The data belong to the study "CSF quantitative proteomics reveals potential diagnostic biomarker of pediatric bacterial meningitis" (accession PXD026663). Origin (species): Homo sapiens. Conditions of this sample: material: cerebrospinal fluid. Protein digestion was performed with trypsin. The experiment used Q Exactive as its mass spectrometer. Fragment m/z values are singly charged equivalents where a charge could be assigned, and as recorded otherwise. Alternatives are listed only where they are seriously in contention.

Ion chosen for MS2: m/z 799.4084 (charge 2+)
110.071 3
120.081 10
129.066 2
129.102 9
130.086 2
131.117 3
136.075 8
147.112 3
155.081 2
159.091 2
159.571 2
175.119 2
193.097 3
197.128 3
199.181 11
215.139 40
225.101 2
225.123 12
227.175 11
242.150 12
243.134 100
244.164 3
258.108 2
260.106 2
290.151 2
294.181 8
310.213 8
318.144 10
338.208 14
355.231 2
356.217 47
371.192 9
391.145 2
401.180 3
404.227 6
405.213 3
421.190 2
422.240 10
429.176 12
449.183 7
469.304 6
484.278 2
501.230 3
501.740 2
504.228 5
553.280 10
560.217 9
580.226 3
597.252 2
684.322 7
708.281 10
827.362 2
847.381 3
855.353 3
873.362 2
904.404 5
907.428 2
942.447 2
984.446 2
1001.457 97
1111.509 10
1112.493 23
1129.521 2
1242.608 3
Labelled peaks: 120.08 is F immonium; 129.10 is y1-H2O; 130.09 is y1-NH3; 136.08 is Y immonium; 147.11 is y1; 155.08 is internal PG; 199.18 is internal LI-CO; 215.14 is a2; 225.12 is b2-H2O; 227.18 is internal LI; 242.15 is internal IQ; 243.13 is b2; 260.11 is internal MQ; 294.18 is y2; 318.14 is internal PGY; 338.21 is b3-H2O; 355.23 is internal IIQ; 356.22 is b3; 391.15 is internal MMQ; 404.23 is y3-H2O; 405.21 is y3-NH3; 422.24 is y3; 449.18 is internal PGYM; 469.30 is b4; 501.23 is y8 2+; 553.28 is y4; 580.23 is internal PGYMM; 684.32 is y5; 708.28 is internal PGYMMQ; 847.38 is y6; 904.40 is y7; 1001.46 is y8; 1112.49 is y9-NH3; 1129.52 is y9; 1242.61 is y10
Peptide call: ELIIQPGYMMQFK
Match confidence: 0.99
Runners-up: n/a
Modified residues: none
Formula: C74H116N16O19S2
Calculated monoisotopic mass: 1596.8044 Da
Precursor error: -1.4 ppm
Organism: Homo sapiens
Order taken from the database: E1-L2